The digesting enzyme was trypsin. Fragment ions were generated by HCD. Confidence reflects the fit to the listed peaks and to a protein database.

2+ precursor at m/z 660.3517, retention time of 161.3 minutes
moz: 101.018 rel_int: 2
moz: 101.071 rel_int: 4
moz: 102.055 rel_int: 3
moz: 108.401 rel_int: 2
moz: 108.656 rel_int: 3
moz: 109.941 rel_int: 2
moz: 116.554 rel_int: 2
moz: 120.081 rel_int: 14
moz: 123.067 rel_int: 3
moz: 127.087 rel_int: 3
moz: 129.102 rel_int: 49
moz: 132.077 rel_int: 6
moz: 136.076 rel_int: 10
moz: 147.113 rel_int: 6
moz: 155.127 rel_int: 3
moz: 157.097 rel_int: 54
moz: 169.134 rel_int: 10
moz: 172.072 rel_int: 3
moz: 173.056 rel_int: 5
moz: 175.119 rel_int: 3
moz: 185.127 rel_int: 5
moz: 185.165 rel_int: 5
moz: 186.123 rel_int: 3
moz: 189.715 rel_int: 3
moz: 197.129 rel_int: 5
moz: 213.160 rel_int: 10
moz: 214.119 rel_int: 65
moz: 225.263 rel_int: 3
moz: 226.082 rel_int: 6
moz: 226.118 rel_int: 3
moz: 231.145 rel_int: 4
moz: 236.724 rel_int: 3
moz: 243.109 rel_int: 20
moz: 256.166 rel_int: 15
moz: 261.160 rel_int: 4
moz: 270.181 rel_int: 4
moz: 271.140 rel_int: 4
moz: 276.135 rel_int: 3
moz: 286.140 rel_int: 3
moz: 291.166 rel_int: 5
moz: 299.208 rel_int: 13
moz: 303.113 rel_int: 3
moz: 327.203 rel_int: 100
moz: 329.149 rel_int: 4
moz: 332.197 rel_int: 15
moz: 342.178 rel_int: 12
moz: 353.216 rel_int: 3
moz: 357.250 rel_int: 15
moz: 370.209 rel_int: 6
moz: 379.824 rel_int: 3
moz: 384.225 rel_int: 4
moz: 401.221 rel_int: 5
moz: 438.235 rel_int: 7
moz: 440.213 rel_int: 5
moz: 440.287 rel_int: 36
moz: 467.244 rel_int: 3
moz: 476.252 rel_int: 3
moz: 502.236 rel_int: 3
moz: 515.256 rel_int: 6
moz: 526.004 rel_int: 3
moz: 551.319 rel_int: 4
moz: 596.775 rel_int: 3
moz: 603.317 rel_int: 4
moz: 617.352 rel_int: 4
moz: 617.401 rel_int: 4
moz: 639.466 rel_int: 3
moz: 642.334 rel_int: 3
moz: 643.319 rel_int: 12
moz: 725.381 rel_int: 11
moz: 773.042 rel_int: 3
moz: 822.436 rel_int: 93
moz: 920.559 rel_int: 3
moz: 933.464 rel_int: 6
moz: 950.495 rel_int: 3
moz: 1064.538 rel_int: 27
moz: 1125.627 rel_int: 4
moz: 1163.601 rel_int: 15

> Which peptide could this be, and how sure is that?
[Carbamyl]-IVNQPSSLFGSK [0.99]

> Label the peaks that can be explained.
* 147.113 = y1
* 291.166 = y3
* 438.235 = y4
* 551.319 = y5
* 725.381 = y7
* 822.436 = y8
* 950.495 = y9
* 1064.538 = y10
* 1163.601 = y11
* 157.097 = b1
* 256.166 = b2
* 370.209 = b3
* 933.464 = y9-NH3
* 129.102 = a1
* 342.178 = internal-VNQ
* 101.071 = Imm-Q
* 120.081 = Imm-F

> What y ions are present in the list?
y1, y3, y4, y5, y7, y8, y9, y10 and y11.

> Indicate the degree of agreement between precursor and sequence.
The m/z calculates to 660.3513, so the error is +0.6 ppm.

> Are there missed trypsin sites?
It has none.

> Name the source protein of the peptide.
E3 ubiquitin-protein ligase HUWE1 (HUWE1, Q7Z6Z7), residues 2256 to 2267.